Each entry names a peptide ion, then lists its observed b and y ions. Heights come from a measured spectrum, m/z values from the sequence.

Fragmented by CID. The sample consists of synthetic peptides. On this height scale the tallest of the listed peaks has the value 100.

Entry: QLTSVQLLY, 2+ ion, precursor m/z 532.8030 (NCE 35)
mz:883.52 int:100.0 b(8)
mz:182.08 int:61.3 y(1)
mz:770.44 int:54.5 b(7)
mz:295.17 int:25.4 y(2)
mz:657.36 int:16.3 b(6)
mz:408.25 int:12.5 y(3)
mz:722.41 int:3.8 y(6)
mz:242.15 int:3.1 b(2)
mz:343.20 int:2.4 b(3)
mz:635.38 int:2.2 y(5)
mz:430.23 int:1.9 b(4)
mz:823.46 int:1.6 y(7)
mz:936.54 int:1.1 y(8)
mz:536.31 int:0.1 y(4)

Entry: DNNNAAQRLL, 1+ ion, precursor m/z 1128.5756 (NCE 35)
mz:1013.55 int:100.0 y(9)
mz:884.40 int:9.6 b(8)
mz:997.48 int:6.2 b(9)
mz:899.51 int:2.3 y(8)
mz:785.46 int:1.9 y(7)
mz:671.42 int:1.8 y(6)
mz:529.20 int:1.5 b(5)
mz:529.35 int:1.5 y(4)
mz:600.24 int:1.3 b(6)
mz:600.38 int:1.3 y(5)
mz:458.16 int:0.4 b(4)
mz:401.29 int:0.4 y(3)
mz:728.30 int:0.3 b(7)
mz:344.12 int:0.1 b(3)

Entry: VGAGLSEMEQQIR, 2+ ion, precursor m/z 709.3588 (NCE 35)
mz:1020.48 int:100.0 y(8)
mz:804.40 int:44.3 y(6)
mz:933.45 int:39.4 y(7)
mz:673.36 int:34.2 y(5)
mz:544.32 int:24.3 y(4)
mz:1243.60 int:15.7 b(12)
mz:398.24 int:12.9 b(5)
mz:416.26 int:12.5 y(3)
mz:1002.46 int:11.1 b(10)
mz:614.31 int:8.9 b(7)
mz:631.31 int:8.8 y(11)^2
mz:874.40 int:8.8 b(9)
mz:1133.56 int:8.7 y(9)
mz:1190.58 int:8.0 y(10)
mz:288.20 int:7.6 y(2)
mz:659.82 int:7.5 y(12)^2
mz:1130.51 int:6.7 b(11)
mz:745.35 int:6.6 b(8)
mz:467.23 int:5.0 y(7)^2
mz:595.80 int:2.9 y(10)^2
mz:567.28 int:2.3 y(9)^2
mz:485.27 int:2.2 b(6)
mz:285.16 int:2.1 b(4)
mz:510.74 int:1.7 y(8)^2
mz:228.13 int:0.8 b(3)
mz:1261.62 int:0.8 y(11)
mz:1318.64 int:0.7 y(12)
mz:402.71 int:0.4 y(6)^2

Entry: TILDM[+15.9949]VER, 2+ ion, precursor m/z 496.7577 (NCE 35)
mz:778.38 int:100.0 y(6)
mz:215.14 int:25.3 b(2)
mz:389.69 int:21.2 y(6)^2
mz:665.29 int:20.5 y(5)
mz:328.22 int:5.1 b(3)
mz:550.27 int:3.6 y(4)
mz:304.16 int:3.3 y(2)
mz:818.40 int:2.6 b(7)
mz:403.23 int:2.4 y(3)
mz:175.12 int:2.2 y(1)
mz:443.25 int:2.0 b(4)
mz:446.23 int:1.8 y(7)^2
mz:689.35 int:1.8 b(6)
mz:590.29 int:1.2 b(5)
mz:891.46 int:0.2 y(7)
mz:275.64 int:0.2 y(4)^2
mz:333.15 int:0.1 y(5)^2

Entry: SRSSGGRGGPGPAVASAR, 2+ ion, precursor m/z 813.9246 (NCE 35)
mz:726.87 int:100.0 b(17)^2
mz:939.50 int:50.5 y(11)
mz:692.36 int:24.0 y(16)^2
mz:688.35 int:23.4 b(7)
mz:882.48 int:14.8 y(10)
mz:671.38 int:13.3 y(7)
mz:770.41 int:12.7 y(17)^2
mz:612.32 int:11.9 b(14)^2
mz:691.35 int:11.4 b(16)^2
mz:1452.73 int:10.9 b(17)
mz:1294.66 int:7.9 b(15)
mz:745.37 int:6.5 b(8)
mz:647.83 int:5.5 b(15)^2
mz:1383.71 int:5.4 y(16)
mz:532.25 int:5.3 b(6)
mz:1095.60 int:4.9 y(12)
mz:1296.68 int:4.7 y(15)
mz:475.23 int:4.5 b(5)
mz:825.46 int:4.4 y(9)
mz:1053.52 int:3.9 b(12)
mz:331.17 int:3.8 b(3)
mz:503.29 int:3.5 y(5)
mz:478.74 int:2.9 b(11)^2
mz:1209.64 int:2.7 y(14)
mz:899.44 int:2.3 b(10)
mz:1223.62 int:2.3 b(14)
mz:802.39 int:1.9 b(9)
mz:244.14 int:1.8 b(2)
mz:1124.56 int:1.7 b(13)
mz:333.19 int:1.4 y(3)
mz:956.47 int:1.4 b(11)
mz:574.33 int:1.4 y(6)
mz:1152.62 int:1.1 y(13)
mz:576.82 int:1.0 y(13)^2
mz:648.84 int:1.0 y(15)^2

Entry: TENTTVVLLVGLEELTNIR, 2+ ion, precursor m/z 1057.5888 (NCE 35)
mz:1044.57 int:100.0 y(9)
mz:987.55 int:37.5 y(8)
mz:1369.76 int:37.1 b(13)
mz:1369.80 int:37.1 y(12)
mz:1143.64 int:36.9 y(10)
mz:1468.87 int:36.0 y(13)
mz:745.37 int:35.1 b(7)
mz:745.42 int:35.1 y(6)
mz:874.46 int:34.9 y(7)
mz:503.29 int:31.8 y(4)
mz:885.52 int:31.2 y(16)^2
mz:942.54 int:26.4 y(17)^2
mz:1256.72 int:26.0 y(11)
mz:616.38 int:25.6 y(5)
mz:971.54 int:23.7 b(9)
mz:1007.06 int:17.4 y(18)^2
mz:1127.63 int:17.3 b(11)
mz:1712.93 int:16.4 b(16)
mz:402.25 int:16.2 y(3)
mz:685.41 int:15.9 y(12)^2
mz:1070.61 int:15.9 b(10)
mz:1940.06 int:15.1 b(18)
mz:784.47 int:14.6 y(14)^2
mz:1240.71 int:13.6 b(12)
mz:1611.88 int:13.3 b(15)
mz:835.00 int:12.4 y(15)^2
mz:858.46 int:10.9 b(8)
mz:1567.94 int:8.6 y(14)
mz:1668.99 int:8.4 y(15)
mz:1498.80 int:7.6 b(14)
mz:1826.97 int:7.5 b(17)
mz:446.19 int:7.2 b(4)
mz:646.30 int:6.4 b(6)
mz:345.14 int:6.2 b(3)
mz:572.32 int:5.0 y(10)^2
mz:547.24 int:4.7 b(5)
mz:1770.04 int:2.3 y(16)
mz:1884.08 int:0.7 y(17)

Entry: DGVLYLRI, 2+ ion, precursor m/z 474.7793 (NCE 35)
mz:564.35 int:100.0 y(4)
mz:677.43 int:84.9 y(5)
mz:385.21 int:47.7 b(4)
mz:409.23 int:45.1 b(7)^2
mz:401.29 int:43.5 y(3)
mz:272.12 int:38.8 b(3)
mz:548.27 int:21.2 b(5)
mz:817.46 int:20.3 b(7)
mz:388.76 int:13.4 y(6)^2
mz:339.22 int:9.5 y(5)^2
mz:288.20 int:8.5 y(2)
mz:661.36 int:4.9 b(6)
mz:417.27 int:3.7 y(7)^2
mz:173.06 int:2.5 b(2)
mz:776.50 int:2.3 y(6)
mz:833.52 int:1.5 y(7)

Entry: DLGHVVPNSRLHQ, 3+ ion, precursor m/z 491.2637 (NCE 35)
mz:663.36 int:100.0 b(12)^2
mz:426.23 int:66.2 y(7)^2
mz:622.34 int:38.3 y(11)^2
mz:525.30 int:30.7 y(9)^2
mz:475.76 int:21.3 y(8)^2
mz:423.20 int:20.5 b(4)
mz:593.83 int:19.6 y(10)^2
mz:851.45 int:18.8 y(7)
mz:621.34 int:18.3 b(6)
mz:522.27 int:16.8 b(5)
mz:594.83 int:12.0 b(11)^2
mz:538.29 int:6.5 b(10)^2
mz:640.35 int:6.2 y(5)
mz:229.12 int:5.8 b(2)
mz:416.72 int:3.8 b(8)^2
mz:950.52 int:3.0 y(8)
mz:754.40 int:2.6 y(6)
mz:284.14 int:2.5 y(2)
mz:359.70 int:2.3 b(7)^2
mz:147.08 int:2.0 y(1)
mz:286.14 int:2.0 b(3)
mz:1188.65 int:1.8 b(11)
mz:199.11 int:1.6 y(3)^2
mz:377.70 int:1.4 y(6)^2
mz:311.17 int:1.4 b(6)^2
mz:553.32 int:1.1 y(4)
mz:212.10 int:1.1 b(4)^2
mz:1049.59 int:1.0 y(9)
mz:261.64 int:0.6 b(5)^2
mz:832.43 int:0.5 b(8)
mz:277.16 int:0.3 y(4)^2
mz:718.39 int:0.2 b(7)
mz:1075.56 int:0.1 b(10)
mz:919.46 int:0.1 b(9)

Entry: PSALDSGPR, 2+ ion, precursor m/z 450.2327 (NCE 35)
mz:416.23 int:100.0 y(4)
mz:715.37 int:92.3 y(7)
mz:802.41 int:64.8 y(8)
mz:484.24 int:63.7 b(5)
mz:531.25 int:60.5 y(5)
mz:644.34 int:51.0 y(6)
mz:256.13 int:22.5 b(3)
mz:185.09 int:22.4 b(2)
mz:369.21 int:18.5 b(4)
mz:329.19 int:13.3 y(3)
mz:272.17 int:4.6 y(2)
mz:401.71 int:2.8 y(8)^2
mz:571.27 int:2.7 b(6)
mz:175.12 int:1.2 y(1)
mz:725.35 int:1.1 b(8)
mz:628.29 int:1.1 b(7)
mz:358.19 int:0.9 y(7)^2
mz:322.67 int:0.4 y(6)^2

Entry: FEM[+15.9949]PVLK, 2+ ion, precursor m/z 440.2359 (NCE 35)
mz:603.35 int:100.0 y(5)
mz:277.12 int:39.2 b(2)
mz:456.32 int:37.6 y(4)
mz:424.15 int:17.8 b(3)
mz:732.40 int:16.4 y(6)
mz:733.36 int:15.7 b(6)
mz:260.20 int:6.3 y(2)
mz:620.27 int:5.6 b(5)
mz:147.11 int:4.9 y(1)
mz:366.70 int:2.3 y(6)^2
mz:302.18 int:1.4 y(5)^2
mz:359.27 int:0.6 y(3)
mz:521.21 int:0.4 b(4)

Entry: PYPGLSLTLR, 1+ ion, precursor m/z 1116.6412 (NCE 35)
mz:856.53 int:100.0 y(8)
mz:528.28 int:50.8 b(5)
mz:942.53 int:29.2 b(9)
mz:829.45 int:26.7 b(8)
mz:615.31 int:24.3 b(6)
mz:1019.59 int:24.1 y(9)
mz:728.40 int:23.0 b(7)
mz:415.20 int:19.0 b(4)
mz:589.37 int:14.5 y(5)
mz:502.33 int:14.4 y(4)
mz:702.45 int:9.9 y(6)
mz:759.47 int:8.4 y(7)
mz:389.25 int:6.6 y(3)
mz:358.18 int:0.8 b(3)

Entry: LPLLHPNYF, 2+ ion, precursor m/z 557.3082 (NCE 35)
mz:474.77 int:100.0 b(8)^2
mz:500.77 int:93.2 y(8)^2
mz:540.25 int:90.7 y(4)
mz:574.37 int:52.3 b(5)
mz:948.53 int:43.5 b(8)
mz:903.47 int:22.6 y(7)
mz:785.47 int:22.4 b(7)
mz:166.09 int:21.9 y(1)
mz:452.24 int:20.4 y(7)^2
mz:1000.53 int:15.8 y(8)
mz:329.15 int:13.3 y(2)
mz:393.24 int:12.5 b(7)^2
mz:443.19 int:11.0 y(3)
mz:677.30 int:10.5 y(5)
mz:211.14 int:8.8 b(2)
mz:790.39 int:8.4 y(6)
mz:437.31 int:8.2 b(4)
mz:324.23 int:7.8 b(3)
mz:671.42 int:5.1 b(6)
mz:395.70 int:3.0 y(6)^2
mz:339.16 int:1.7 y(5)^2
mz:336.22 int:1.1 b(6)^2